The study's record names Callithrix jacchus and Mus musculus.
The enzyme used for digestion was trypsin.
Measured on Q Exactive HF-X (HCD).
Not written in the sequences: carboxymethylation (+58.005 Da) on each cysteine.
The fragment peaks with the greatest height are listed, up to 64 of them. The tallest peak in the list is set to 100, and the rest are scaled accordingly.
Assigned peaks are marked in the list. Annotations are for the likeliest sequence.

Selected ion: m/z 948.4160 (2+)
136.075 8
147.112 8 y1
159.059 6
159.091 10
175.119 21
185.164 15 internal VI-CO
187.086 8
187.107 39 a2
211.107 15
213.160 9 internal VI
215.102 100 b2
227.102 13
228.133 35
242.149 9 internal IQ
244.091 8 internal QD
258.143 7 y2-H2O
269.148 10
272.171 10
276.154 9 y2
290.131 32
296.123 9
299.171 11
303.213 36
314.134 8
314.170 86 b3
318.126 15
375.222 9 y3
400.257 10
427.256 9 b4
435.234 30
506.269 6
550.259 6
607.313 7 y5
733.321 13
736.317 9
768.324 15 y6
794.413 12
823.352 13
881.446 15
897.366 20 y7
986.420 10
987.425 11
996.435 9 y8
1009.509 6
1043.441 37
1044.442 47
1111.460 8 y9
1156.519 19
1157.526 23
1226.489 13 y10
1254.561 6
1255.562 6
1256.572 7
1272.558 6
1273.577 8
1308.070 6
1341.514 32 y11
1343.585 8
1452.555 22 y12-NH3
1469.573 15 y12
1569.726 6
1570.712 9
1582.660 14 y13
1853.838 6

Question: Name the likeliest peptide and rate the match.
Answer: DVVIQDDDVECTMVEK
Chance of being right: 0.99
Likely interfering peptide: VQAENDFGKGPEPESVIGYSGEDYPR, 3+, precursor 947.44. Ions: y1 175.119, b2 228.133, y2 272.171, b3 299.171, y3 435.234, y4 550.259, y7 823.352, y8 986.420, y9 1043.441, y10 1156.519